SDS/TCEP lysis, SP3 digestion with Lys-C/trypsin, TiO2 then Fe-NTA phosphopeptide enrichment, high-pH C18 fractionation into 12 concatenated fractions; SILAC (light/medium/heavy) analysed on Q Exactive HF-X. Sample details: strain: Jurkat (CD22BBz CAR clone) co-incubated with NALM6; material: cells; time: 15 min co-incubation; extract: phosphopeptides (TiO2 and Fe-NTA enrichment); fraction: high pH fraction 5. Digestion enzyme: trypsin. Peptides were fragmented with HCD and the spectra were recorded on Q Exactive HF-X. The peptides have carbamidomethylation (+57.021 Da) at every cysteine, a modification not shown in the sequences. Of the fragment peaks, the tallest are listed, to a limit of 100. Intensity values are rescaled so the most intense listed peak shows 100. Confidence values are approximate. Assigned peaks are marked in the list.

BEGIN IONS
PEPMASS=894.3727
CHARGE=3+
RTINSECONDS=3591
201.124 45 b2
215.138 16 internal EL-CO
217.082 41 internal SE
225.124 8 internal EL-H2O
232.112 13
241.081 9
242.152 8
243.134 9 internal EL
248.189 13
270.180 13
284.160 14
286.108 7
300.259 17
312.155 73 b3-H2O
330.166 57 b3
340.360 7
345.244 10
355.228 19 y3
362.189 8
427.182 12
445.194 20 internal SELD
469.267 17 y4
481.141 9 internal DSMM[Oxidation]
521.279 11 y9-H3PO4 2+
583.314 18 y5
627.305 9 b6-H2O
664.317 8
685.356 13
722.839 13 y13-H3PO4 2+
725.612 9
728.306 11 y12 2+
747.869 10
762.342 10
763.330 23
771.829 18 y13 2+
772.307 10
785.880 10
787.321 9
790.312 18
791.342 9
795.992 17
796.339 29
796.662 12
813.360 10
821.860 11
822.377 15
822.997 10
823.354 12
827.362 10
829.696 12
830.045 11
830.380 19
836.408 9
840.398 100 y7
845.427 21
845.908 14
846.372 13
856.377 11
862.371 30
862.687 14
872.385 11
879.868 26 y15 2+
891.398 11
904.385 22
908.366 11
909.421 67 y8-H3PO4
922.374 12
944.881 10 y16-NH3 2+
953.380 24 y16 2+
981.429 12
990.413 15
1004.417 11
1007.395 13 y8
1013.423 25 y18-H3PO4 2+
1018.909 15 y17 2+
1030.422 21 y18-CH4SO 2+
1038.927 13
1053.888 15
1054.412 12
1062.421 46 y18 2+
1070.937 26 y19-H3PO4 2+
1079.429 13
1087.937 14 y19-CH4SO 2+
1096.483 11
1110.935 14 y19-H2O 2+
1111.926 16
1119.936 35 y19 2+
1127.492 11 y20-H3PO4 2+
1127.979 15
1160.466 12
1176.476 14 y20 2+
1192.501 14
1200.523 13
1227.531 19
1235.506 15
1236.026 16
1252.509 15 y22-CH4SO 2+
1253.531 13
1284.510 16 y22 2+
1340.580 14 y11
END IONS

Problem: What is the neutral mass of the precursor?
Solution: Taking the proton mass 1.00728 off the m/z and then multiplying by 3 gives 2680.096 Da.

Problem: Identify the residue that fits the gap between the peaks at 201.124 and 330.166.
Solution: Observed difference: 129.042. Matching residue: glutamate (E). Residue mass: 129.043.

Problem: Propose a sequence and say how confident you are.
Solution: ISELDSMM[Oxidation]SESDNSK[Label:2H(4)]S[Phospho]PCNNGFK[Label:2H(4)] 0.90; else ISELDSM[Oxidation]MSESDNSK[Label:2H(4)]S[Phospho]PCNNGFK[Label:2H(4)] 0.10

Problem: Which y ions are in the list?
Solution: y3, y4, y5, y7, y8, y11, y12, y13, y15, y16, y17, y18, y19, y20 and y22.

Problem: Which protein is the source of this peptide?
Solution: ORC ubiquitin ligase 1 (OBI1, Q5W0B1), residues 538 to 560.

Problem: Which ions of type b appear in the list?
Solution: b2 and b3.